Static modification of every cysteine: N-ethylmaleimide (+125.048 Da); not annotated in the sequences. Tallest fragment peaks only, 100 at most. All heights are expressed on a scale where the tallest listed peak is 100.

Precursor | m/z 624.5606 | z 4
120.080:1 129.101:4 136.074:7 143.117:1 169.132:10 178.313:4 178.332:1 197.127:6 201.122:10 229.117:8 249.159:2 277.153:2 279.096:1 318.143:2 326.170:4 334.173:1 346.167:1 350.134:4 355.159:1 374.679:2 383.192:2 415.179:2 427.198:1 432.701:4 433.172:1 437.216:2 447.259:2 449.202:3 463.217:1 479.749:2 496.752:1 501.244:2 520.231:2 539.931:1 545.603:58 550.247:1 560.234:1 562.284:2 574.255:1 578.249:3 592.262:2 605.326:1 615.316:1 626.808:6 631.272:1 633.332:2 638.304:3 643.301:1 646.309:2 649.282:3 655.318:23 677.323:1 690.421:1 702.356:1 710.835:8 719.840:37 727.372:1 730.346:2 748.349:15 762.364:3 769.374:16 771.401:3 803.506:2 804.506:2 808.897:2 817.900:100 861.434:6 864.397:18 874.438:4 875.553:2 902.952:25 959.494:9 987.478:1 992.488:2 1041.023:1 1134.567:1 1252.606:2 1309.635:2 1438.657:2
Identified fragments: 501.244 y3, 638.304 y4, 864.397 y6, 432.701 y6^2, 992.488 y7, 496.752 y7^2, 1252.606 y9, 626.808 y9^2, 1309.635 y10, 655.318 y10^2, 437.216 y10^3, 719.840 y11^2, 769.374 y12^2, 817.900 y13^2, 545.603 y13^3, 874.438 y14^2, 902.952 y15^2, 959.494 y16^2, 1041.023 y17^2, 229.117 b2, 415.179 b4, 578.249 b5, 748.349 b7, 861.434 b8, 646.309 y10-H2O^2, 710.835 y11-H2O^2, 808.897 y13-H2O^2, 560.234 b5-H2O, 730.346 b7-H2O, 201.122 a2, 550.247 a5, 169.132 PV-CO internal, 197.127 PV internal, 249.159 YL-CO internal, 277.153 YL internal, 279.096 DY internal, 318.143 GPY internal, 326.170 PVE internal, 334.173 YLG internal, 350.134 ADY internal, 383.192 PVEG internal, 447.259 YLGL internal, 449.202 DYLG internal, 463.217 ADYL internal, 615.316 PYKPE internal, 136.074 imm. Y
Interpretation: VQ(+0.98)ADYLGLPVEGPYKPEHYRY
Match confidence: very high, 98%
Modifications: deamidation on Q2
Formula: C117H167N27O34
Theoretical neutral mass: 2494.2169 Da
Precursor mass error: -1.4 ppm
Explained intensity: 88%
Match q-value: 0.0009
Precursor neutral mass: 2494.213 Da
Order not fixed by the main ion series: V1-Q2, A3-D4, P13-Y14, P16-E17, Y19-Y21

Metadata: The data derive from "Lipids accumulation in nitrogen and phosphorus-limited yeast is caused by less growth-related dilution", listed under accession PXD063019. Organisms in this study: Yarrowia lipolytica and Rhodotorula toruloides. Recorded for this sample: strain: IFO0880; material: cells; method: label-free data-dependent acquisition, Orbitrap Fusion Lumos. Protein digestion was performed with trypsin. Fragmented using HCD.